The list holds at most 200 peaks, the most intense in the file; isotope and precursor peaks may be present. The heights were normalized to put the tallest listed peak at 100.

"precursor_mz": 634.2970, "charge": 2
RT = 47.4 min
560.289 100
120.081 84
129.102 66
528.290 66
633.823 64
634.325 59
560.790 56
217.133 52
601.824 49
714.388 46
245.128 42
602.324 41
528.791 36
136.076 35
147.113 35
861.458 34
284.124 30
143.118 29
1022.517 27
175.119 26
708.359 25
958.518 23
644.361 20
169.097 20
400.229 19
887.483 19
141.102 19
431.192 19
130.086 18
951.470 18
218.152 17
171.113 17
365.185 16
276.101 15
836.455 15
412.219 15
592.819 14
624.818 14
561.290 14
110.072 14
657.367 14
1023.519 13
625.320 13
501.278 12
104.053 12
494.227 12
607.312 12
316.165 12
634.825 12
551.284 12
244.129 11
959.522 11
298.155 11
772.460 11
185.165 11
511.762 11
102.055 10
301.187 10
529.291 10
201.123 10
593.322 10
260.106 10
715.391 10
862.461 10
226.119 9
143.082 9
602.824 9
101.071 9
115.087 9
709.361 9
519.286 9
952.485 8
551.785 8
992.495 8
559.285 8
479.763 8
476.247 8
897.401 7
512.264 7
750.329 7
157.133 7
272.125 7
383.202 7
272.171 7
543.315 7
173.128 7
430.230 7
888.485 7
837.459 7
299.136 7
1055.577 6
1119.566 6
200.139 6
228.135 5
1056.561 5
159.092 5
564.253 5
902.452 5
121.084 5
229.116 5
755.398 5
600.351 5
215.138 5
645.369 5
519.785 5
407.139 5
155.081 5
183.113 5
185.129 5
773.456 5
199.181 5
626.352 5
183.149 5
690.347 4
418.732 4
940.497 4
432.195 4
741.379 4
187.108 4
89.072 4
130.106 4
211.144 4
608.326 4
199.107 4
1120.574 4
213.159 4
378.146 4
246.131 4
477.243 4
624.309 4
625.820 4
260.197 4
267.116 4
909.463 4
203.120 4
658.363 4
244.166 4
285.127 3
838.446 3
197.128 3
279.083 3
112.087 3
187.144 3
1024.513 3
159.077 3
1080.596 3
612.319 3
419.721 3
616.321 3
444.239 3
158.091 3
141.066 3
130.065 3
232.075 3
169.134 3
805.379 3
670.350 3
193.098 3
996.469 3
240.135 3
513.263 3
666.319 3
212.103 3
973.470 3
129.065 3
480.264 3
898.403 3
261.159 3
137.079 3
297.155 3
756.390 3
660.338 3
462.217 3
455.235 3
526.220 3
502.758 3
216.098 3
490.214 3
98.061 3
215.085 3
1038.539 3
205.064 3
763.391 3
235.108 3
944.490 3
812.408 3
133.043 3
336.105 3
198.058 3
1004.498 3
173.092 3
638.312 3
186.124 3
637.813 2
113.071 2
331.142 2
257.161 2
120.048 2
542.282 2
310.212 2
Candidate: AGM[+15.9949]MFGGVTPGAR [90%]; or AGMM[+15.9949]FGGVTPGAR [10%]
The fragments leave the site open.
Calculated monoisotopic mass: 1266.5849 Da
Precursor error: -4.3 ppm
Share of listed intensity explained: 15%
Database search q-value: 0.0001
Measured neutral mass: 1266.579 Da
Peak labels, assuming the first:
  101.071 a2
  104.053 imm(M)
  112.087 imm(R-NH3)
  120.081 imm(F)
  121.084 imm(F) iso1
  129.065 b2
  158.091 y1-NH3
  175.119 y1
  212.103 b3-CH4SO
  276.101 b3
  383.202 y4-NH3
  400.229 y4
  407.139 b4
  490.214 b5-CH4SO
  501.278 y5
  600.351 y6
  657.367 y7
  714.388 y8
  715.391 y8 iso1
  861.458 y9
  862.461 y9 iso1
  992.495 y10

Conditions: Source species: Moorella thermoacetica ATCC 39073. The proteins were cleaved with trypsin. Note that the data were acquired on Exactive Plus with HCD fragmentation.